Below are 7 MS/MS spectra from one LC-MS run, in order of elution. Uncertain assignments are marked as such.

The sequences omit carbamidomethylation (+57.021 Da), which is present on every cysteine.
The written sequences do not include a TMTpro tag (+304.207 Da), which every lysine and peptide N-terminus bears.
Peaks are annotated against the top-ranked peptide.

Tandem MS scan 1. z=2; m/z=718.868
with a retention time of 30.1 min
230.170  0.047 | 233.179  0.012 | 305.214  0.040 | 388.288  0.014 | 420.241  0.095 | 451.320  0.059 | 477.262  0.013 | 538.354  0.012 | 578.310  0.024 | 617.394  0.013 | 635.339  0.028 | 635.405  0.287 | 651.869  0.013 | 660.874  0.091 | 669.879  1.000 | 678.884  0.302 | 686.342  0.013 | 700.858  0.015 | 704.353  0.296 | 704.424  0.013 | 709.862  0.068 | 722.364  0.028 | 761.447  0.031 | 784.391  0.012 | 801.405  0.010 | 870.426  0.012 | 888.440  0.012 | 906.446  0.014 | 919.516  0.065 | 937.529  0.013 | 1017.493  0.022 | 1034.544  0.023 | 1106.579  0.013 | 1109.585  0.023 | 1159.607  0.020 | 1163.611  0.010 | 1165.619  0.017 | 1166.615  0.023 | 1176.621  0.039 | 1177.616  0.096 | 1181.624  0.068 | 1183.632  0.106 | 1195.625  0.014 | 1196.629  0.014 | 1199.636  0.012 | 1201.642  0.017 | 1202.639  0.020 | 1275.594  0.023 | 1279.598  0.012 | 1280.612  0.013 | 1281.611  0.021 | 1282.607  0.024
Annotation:
451.320 y1 +K
538.354 y2 +S
635.405 y3 +P
1017.493 y7
420.241 b1 +D
477.262 b2 +G
578.310 b3 +T
617.394 y3-H2O
704.424 y4-H3PO4
784.391 y4-H2O
761.447 y5-H3PO4
919.516 y7-H3PO4
704.353 b5-H3PO4
801.405 b6-H3PO4
888.440 b7-H3PO4
669.879 parent-H3PO4++
709.862 parent-H2O++
305.214 cleaved tag
Top candidate: DGTGS(ph)PSK [confident]
Elemental formula: C45[13C]14H100N11[15N]4O23P

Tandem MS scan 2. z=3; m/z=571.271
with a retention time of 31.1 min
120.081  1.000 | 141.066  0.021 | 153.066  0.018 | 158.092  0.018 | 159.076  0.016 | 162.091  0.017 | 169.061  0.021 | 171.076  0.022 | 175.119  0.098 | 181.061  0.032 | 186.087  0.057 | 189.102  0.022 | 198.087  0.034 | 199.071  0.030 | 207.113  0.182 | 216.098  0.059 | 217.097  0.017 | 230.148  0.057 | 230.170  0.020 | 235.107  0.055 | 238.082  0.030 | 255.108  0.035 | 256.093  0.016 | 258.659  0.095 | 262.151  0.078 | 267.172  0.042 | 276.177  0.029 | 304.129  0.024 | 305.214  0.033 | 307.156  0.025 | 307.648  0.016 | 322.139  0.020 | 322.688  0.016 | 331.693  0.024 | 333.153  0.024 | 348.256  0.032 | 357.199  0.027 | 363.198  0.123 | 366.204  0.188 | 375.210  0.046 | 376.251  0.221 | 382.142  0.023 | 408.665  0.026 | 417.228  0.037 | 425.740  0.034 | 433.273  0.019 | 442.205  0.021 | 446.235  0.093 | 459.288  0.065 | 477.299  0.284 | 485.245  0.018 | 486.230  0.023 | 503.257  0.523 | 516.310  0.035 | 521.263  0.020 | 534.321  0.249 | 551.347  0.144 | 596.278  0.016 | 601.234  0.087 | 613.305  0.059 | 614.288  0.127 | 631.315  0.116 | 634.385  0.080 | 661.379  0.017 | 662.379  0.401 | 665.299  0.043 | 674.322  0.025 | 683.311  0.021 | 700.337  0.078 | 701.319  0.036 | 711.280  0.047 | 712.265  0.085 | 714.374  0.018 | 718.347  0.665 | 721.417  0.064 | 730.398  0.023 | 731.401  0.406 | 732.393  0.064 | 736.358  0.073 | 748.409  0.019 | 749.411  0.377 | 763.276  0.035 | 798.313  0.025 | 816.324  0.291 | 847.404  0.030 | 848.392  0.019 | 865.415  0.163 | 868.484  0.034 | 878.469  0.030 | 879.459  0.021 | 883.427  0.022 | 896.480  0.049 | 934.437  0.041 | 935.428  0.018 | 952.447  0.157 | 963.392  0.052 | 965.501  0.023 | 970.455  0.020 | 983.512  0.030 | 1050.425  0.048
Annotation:
175.119 y1 +R
262.151 y2 +S
363.198 y3 +T
601.234 y5 +GT(ph)
816.324 y7 +SQ
408.665 y7++
963.392 y8 +F
1050.425 y9 +S
376.251 b1 +A
477.299 b2 +T
534.321 b3 +G
662.379 b4 +Q
749.411 b5 +S
896.480 b6 +F
983.512 b7 +S
158.092 y1-NH3
446.235 y4-H3PO4
503.257 y5-H3PO4
631.315 y6-H3PO4
711.280 y6-H2O
712.265 y6-NH3
718.347 y7-H3PO4
798.313 y7-H2O
865.415 y8-H3PO4
952.447 y9-H3PO4
459.288 b2-H2O
516.310 b3-H2O
731.401 b5-H2O
878.469 b6-H2O
879.459 b6-NH3
965.501 b7-H2O
348.256 a1
634.385 a4
721.417 a5
868.484 a6
141.066 int. TG-H2O
159.076 int. TG
186.087 int. GQ
198.087 int. QS-H2O
207.113 int. SF-CO
216.098 int. QS
217.097 int. SF-H2O
235.107 int. SF
304.129 int. SFS-H2O
322.139 int. SFS
120.081 imm(F)
305.214 cleaved tag
Top candidate: ATGQSFSQGT(ph)TSR [probable]
Elemental formula: C61[13C]7H112N19[15N]2O28P

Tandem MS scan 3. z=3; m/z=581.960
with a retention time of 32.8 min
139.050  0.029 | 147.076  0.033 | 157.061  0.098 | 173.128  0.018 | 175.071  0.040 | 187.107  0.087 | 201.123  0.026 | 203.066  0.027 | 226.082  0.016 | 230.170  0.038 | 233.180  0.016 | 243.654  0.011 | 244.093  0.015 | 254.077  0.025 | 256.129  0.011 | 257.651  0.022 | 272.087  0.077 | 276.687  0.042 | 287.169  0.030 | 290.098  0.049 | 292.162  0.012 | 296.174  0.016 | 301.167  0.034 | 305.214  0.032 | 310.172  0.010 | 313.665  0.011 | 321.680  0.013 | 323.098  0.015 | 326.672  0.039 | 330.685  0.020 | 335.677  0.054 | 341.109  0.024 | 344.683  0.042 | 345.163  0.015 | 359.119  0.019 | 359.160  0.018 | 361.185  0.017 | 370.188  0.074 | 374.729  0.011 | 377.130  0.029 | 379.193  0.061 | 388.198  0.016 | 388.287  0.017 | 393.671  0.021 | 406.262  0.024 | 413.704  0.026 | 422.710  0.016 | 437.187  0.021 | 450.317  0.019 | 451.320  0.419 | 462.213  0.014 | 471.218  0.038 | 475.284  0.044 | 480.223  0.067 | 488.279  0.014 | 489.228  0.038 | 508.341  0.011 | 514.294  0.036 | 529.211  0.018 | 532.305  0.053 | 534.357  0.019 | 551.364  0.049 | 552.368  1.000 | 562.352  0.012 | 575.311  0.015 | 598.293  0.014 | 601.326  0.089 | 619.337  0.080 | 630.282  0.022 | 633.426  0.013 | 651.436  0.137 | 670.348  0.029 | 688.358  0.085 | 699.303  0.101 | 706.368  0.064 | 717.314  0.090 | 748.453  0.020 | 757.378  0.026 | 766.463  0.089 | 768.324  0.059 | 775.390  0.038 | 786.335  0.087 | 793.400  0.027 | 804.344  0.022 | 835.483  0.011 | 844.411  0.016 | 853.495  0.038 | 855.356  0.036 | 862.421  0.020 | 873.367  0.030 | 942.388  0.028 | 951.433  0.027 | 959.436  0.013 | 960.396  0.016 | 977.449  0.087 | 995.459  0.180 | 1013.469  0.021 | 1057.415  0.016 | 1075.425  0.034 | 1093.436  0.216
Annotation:
451.320 y1 +K
552.368 y2 +T
276.687 y2++
651.436 y3 +V
766.463 y4 +D
853.495 y5 +S
406.262 b1 +T
630.282 b3 +S(ph)G
717.314 b4 +S
804.344 b5 +S
1093.436 b8 +SSD
534.357 y2-H2O
633.426 y3-H2O
748.453 y4-H2O
374.729 y4-H2O++
835.483 y5-H2O
475.284 b2-H3PO4
532.305 b3-H3PO4
619.337 b4-H3PO4
699.303 b4-H2O
706.368 b5-H3PO4
786.335 b5-H2O
793.400 b6-H3PO4
873.367 b6-H2O
960.396 b7-H2O
995.459 b8-H3PO4
1075.425 b8-H2O
147.076 int. SS-CO
157.061 int. SS-H2O
173.128 int. VT-CO
175.071 int. SS
201.123 int. VT
203.066 int. SD
272.087 int. SSD-H2O
290.098 int. SSD
377.130 int. SSSD
305.214 cleaved tag
Top candidate: TS(ph)GSSSSDVTK [probable]
Elemental formula: C56[13C]14H121N14[15N]4O30P

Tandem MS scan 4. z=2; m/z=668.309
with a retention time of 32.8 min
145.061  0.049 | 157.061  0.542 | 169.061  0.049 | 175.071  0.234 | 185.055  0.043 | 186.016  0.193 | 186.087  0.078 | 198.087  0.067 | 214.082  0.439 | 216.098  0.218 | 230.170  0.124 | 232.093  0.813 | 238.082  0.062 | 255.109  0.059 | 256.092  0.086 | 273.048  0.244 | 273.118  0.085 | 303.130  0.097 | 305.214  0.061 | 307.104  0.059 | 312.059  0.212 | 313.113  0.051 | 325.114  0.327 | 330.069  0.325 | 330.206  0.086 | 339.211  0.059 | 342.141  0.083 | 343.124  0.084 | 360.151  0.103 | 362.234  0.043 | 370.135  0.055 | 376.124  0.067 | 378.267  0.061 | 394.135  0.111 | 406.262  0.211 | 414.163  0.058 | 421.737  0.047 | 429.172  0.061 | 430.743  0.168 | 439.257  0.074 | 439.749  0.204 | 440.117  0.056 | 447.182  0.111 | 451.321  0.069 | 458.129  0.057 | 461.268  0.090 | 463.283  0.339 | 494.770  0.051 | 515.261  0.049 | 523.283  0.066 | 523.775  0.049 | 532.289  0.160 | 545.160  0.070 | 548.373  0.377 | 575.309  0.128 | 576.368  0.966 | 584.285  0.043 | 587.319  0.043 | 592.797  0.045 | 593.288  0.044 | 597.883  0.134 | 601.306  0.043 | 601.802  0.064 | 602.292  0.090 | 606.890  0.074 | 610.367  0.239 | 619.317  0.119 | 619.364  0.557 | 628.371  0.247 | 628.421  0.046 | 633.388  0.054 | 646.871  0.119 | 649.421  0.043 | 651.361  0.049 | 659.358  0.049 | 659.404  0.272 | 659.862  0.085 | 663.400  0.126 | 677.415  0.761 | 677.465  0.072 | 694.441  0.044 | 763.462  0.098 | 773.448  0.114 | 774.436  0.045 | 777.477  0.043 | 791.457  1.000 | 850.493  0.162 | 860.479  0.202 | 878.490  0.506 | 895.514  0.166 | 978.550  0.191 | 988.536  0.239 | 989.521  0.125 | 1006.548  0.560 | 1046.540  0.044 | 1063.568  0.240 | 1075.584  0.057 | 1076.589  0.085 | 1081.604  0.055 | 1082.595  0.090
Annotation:
273.048 y2 +S(ph)S
330.069 y3 +G
458.129 y4 +Q
545.160 y5 +S
406.262 b1 +T
463.283 b2 +G
576.368 b3 +L
677.415 b4 +T
791.457 b5 +N
878.490 b6 +S
1006.548 b7 +Q
1063.568 b8 +G
175.071 y2-H3PO4
232.093 y3-H3PO4
312.059 y3-H2O
360.151 y4-H3PO4
440.117 y4-H2O
447.182 y5-H3PO4
659.404 b4-H2O
773.448 b5-H2O
774.436 b5-NH3
860.479 b6-H2O
988.536 b7-H2O
989.521 b7-NH3
1046.540 b8-NH3
378.267 a1
548.373 a3
649.421 a4
763.462 a5
850.493 a6
978.550 a7
619.317 parent-H3PO4++
186.087 int. QG
198.087 int. TN-H2O
216.098 int. TN
255.109 int. SQG-H2O
273.118 int. SQG
303.130 int. TNS
305.214 cleaved tag
Top candidate: TGLTNSQGS(ph)S [possible]; else TGLTNSQGSS(ph) [possible]
Same sequence; the site is what is uncertain.

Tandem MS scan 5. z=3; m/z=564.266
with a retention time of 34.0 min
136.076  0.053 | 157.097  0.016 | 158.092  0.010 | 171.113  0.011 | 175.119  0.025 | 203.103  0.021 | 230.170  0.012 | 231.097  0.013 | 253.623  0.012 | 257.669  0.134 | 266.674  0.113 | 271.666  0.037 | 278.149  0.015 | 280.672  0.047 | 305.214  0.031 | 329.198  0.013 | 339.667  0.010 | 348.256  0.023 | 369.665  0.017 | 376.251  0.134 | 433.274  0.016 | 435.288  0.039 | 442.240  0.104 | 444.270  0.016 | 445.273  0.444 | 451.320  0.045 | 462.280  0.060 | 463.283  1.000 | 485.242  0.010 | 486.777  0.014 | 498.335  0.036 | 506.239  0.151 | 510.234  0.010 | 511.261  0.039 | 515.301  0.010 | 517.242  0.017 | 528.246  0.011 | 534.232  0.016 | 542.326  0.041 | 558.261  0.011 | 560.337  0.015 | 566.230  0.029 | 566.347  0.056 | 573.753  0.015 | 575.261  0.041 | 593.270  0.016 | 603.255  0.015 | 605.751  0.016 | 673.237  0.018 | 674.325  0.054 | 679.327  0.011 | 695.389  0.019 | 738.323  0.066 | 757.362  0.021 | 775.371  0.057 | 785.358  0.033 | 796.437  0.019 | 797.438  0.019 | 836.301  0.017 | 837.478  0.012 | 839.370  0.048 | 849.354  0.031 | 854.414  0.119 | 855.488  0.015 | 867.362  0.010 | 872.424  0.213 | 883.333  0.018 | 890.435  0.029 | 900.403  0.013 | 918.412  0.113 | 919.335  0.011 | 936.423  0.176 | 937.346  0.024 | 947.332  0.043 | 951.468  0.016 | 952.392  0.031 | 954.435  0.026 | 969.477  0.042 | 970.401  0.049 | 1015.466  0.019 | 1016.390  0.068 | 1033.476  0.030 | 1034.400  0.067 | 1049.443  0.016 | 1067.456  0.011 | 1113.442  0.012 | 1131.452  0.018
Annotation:
175.119 y1 +R
506.239 y4 +PSM(ox)
253.623 y4++
673.237 y5 +S(ph)
836.301 y6 +Y
937.346 y7 +T
1034.400 y8 +P
1131.452 y9 +P
566.230 y9++
376.251 b1 +A
463.283 b2 +S
560.337 b3 +P
855.488 b6 +PPT
158.092 y1-NH3
442.240 y4-CH4SO
575.261 y5-H3PO4
738.323 y6-H3PO4
369.665 y6-H3PO4++
839.370 y7-H3PO4
919.335 y7-H2O
936.423 y8-H3PO4
970.401 y8-CH4SO
1016.390 y8-H2O
1033.476 y9-H3PO4
1067.456 y9-CH4SO
1113.442 y9-H2O
517.242 y9-H3PO4++
534.232 y9-CH4SO++
605.751 y10-H2O++
445.273 b2-H2O
542.326 b3-H2O
837.478 b6-H2O
348.256 a1
435.288 a2
558.261 parent-H2O+++
136.076 imm(Y)
305.214 cleaved tag
Top candidate: ASPPPTYS(ph)PSM(ox)R [confident]
Elemental formula: C64[13C]7H113N16[15N]2O25PS

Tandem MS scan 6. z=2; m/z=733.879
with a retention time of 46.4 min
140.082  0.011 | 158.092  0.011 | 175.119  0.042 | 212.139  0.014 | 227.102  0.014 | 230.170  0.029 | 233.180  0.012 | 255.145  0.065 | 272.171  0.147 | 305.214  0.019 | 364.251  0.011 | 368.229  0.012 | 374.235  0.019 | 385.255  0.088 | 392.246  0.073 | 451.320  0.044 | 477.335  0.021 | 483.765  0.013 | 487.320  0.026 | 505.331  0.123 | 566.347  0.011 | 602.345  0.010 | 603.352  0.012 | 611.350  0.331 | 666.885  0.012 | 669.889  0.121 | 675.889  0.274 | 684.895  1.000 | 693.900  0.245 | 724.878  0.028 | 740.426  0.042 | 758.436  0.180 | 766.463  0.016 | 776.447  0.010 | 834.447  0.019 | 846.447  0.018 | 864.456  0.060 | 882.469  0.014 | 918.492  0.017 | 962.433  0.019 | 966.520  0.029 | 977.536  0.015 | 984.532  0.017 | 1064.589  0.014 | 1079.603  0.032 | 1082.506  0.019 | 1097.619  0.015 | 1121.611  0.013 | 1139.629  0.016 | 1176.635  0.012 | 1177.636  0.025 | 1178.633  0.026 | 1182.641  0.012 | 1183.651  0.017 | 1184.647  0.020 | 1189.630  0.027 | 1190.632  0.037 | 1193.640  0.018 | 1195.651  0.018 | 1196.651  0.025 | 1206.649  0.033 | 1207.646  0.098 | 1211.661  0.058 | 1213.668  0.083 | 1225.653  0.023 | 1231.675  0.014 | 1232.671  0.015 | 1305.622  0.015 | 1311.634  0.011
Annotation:
175.119 y1 +R
272.171 y2 +P
385.255 y3 +L
611.350 y5 +PE
962.433 y8 +PSS(ph)
392.246 b1 +S
505.331 b2 +L
1082.506 b7
158.092 y1-NH3
255.145 y2-NH3
368.229 y3-NH3
864.456 y8-H3PO4
977.536 y9-H3PO4
487.320 b2-H2O
758.436 b5-H3PO4
984.532 b7-H3PO4
1097.619 b8-H3PO4
364.251 a1
477.335 a2
684.895 parent-H3PO4++
724.878 parent-H2O++
227.102 int. PE
305.214 cleaved tag
Top candidate: SLPSS(ph)PELPR [probable]; else SLPS(ph)SPELPR [unlikely]
Same sequence; the site is what is uncertain.
Elemental formula: C55[13C]7H105N14[15N]2O22P

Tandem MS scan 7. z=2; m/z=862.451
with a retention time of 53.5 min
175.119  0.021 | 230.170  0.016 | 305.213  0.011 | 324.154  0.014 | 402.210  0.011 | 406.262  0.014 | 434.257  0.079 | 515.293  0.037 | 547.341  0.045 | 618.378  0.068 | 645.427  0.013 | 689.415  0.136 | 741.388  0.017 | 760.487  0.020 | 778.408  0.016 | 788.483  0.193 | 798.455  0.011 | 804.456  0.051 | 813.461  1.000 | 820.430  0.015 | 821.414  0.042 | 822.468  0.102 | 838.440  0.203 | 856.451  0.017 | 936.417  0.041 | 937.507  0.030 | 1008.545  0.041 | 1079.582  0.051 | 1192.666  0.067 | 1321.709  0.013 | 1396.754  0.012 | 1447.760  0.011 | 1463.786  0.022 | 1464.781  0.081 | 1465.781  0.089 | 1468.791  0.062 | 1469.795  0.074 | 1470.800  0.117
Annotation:
175.119 y1 +R
936.417 y8
434.257 b1 +E
547.341 b2 +L
618.378 b3 +A
689.415 b4 +A
788.483 b5 +V
402.210 y4-H3PO4
515.293 y5-H3PO4
741.388 y7-H3PO4
838.440 y8-H3PO4
937.507 y9-H3PO4
1008.545 y10-H3PO4
1079.582 y11-H3PO4
1192.666 y12-H3PO4
406.262 a1
760.487 a5
813.461 parent-H3PO4++
324.154 int. PPE
305.213 cleaved tag
Top candidate: ELAAVPPELTGS(ph)R [possible]; else ELAAVPPELT(ph)GSR [possible]
Same sequence; the site is what is uncertain.

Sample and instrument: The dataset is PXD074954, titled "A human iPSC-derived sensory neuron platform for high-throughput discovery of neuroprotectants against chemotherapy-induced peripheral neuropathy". Organism(s): Homo sapiens. Sample conditions: run type: fraction series; extract: Fe-NTA phosphopeptide enrichment; fraction: 2. For digestion, trypsin was used. The fragmentation method was HCD, and the measurements were made on Orbitrap Ascend.